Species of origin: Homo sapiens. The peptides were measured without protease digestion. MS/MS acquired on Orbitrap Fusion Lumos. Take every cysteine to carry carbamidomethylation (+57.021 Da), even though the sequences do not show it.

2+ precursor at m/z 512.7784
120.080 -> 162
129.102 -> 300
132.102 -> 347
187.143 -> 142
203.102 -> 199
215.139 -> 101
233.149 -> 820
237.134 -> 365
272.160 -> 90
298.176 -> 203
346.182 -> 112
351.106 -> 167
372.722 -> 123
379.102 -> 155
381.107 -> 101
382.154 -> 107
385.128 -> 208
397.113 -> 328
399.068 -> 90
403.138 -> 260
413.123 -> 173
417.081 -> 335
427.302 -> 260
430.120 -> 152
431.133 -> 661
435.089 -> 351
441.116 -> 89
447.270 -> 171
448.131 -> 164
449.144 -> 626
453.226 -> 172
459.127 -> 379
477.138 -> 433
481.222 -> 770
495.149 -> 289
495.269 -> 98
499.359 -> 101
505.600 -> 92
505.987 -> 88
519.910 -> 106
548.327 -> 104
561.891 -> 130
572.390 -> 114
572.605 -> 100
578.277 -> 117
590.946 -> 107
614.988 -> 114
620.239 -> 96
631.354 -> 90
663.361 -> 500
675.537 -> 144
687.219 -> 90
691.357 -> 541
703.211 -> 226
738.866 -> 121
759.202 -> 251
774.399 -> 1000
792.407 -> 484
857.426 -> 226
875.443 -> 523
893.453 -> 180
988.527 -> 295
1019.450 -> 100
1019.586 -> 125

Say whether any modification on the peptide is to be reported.
Yes, it carries oxidation on M1.

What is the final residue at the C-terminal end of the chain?
That is leucine or isoleucine (L/I).

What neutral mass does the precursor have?
The m/z less the proton mass (1.00728), all multiplied by 2, is 1023.542 Da.

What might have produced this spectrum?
{"M(+15.99)PHVPITTL": "very strong, 98%"}

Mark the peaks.
y1 = 132.102, y2-H2O = 215.139, y2 = 233.149, b6 2+ = 346.182, b3 = 382.154, internal HVPI = 447.270, a4 = 453.226, b4 = 481.222, b5 = 578.277, a6 = 663.361, b6 = 691.357, b7-H2O = 774.399, b7 = 792.407, b8-H2O = 875.443, b8 = 893.453

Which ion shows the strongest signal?
Peak m/z 774.399 -> b7-H2O: the first 7 residues (MPHVPIT), charge 1+ after loss of water.